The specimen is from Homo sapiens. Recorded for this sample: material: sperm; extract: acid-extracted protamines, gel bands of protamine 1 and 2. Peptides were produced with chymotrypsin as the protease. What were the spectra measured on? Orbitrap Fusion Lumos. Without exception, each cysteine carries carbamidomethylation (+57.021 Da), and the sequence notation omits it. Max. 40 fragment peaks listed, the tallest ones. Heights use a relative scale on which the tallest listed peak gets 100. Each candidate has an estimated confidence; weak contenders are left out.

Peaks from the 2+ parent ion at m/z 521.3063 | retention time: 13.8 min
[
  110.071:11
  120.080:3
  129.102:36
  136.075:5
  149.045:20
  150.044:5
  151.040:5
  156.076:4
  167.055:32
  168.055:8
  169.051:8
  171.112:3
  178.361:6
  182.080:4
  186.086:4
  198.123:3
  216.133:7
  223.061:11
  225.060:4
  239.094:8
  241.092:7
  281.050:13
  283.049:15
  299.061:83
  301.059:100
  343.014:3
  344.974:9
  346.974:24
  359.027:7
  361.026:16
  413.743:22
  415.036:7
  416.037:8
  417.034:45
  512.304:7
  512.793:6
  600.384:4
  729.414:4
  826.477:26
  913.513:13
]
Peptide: KSPEIQRAL 98%
PTMs: none; Theoretical neutral mass: 1040.5978 Da; Precursor error: +0.2 ppm; Measured neutral mass: 1040.598 Da; Order taken from the database: I5-L9
Annotation: 600.384 (y5), 729.414 (y6 +E), 826.477 (y7 +P), 413.743 (y7^2+), 913.513 (y8 +S), 216.133 (b2 +KS), 198.123 (b2-18), 512.304 (prec-18^2+), 512.793 (prec-17^2+)